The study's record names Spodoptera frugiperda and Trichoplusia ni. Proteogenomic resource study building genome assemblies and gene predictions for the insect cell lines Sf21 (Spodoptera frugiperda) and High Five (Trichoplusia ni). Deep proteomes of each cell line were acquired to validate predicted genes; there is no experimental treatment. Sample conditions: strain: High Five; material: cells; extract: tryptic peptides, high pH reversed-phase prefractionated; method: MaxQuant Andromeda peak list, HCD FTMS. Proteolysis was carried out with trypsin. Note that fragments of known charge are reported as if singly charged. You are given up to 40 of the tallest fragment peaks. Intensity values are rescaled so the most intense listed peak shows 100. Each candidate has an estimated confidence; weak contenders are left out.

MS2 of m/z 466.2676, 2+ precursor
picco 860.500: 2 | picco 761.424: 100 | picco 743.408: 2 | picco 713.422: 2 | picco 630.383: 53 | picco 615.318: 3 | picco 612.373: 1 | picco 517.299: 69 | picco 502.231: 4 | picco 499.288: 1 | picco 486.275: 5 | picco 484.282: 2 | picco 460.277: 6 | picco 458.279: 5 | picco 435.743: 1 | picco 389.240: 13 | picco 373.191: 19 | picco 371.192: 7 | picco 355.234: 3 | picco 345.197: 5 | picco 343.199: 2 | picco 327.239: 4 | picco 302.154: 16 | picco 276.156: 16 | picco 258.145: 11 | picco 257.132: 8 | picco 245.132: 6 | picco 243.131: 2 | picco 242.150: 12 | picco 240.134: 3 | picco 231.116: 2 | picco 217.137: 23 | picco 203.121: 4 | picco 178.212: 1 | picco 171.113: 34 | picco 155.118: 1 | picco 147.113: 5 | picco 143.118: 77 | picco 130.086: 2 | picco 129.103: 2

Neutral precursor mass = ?
Take the m/z, subtract 1.00728, multiply what remains by 2, and you get 930.521 Da.

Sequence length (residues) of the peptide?
Its length is 9 residues.

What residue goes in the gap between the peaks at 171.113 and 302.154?
Observed 131.041, residue mass 131.040, matched to methionine (M).

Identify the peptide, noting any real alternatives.
AVMIGAIEK [0.99]

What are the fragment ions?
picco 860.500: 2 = y8+ | picco 761.424: 100 = y7+ | picco 743.408: 2 = y7-H2O+ | picco 713.422: 2 = ? | picco 630.383: 53 = y6+ | picco 615.318: 3 = ? | picco 612.373: 1 = y6-H2O+ | picco 517.299: 69 = y5+ | picco 502.231: 4 = ? | picco 499.288: 1 = y5-H2O+ | picco 486.275: 5 = ? | picco 484.282: 2 = ? | picco 460.277: 6 = y4+ | picco 458.279: 5 = ? | picco 435.743: 1 = ? | picco 389.240: 13 = y3+ | picco 373.191: 19 = internal MIGA | picco 371.192: 7 = internal GAIE | picco 355.234: 3 = internal IGAI | picco 345.197: 5 = ? | picco 343.199: 2 = ? | picco 327.239: 4 = ? | picco 302.154: 16 = b3+ | picco 276.156: 16 = y2+ | picco 258.145: 11 = y2-H2O+ | picco 257.132: 8 = ? | picco 245.132: 6 = internal MI | picco 243.131: 2 = ? | picco 242.150: 12 = internal IGA | picco 240.134: 3 = ? | picco 231.116: 2 = internal VM | picco 217.137: 23 = internal MI-CO | picco 203.121: 4 = internal VM-CO | picco 178.212: 1 = ? | picco 171.113: 34 = b2+ | picco 155.118: 1 = ? | picco 147.113: 5 = y1+ | picco 143.118: 77 = a2+ | picco 130.086: 2 = y1-NH3+ | picco 129.103: 2 = y1-H2O+

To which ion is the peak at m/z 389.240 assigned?
That peak, m/z 389.240, is y3+: the last 3 residues (IEK), charge 1+.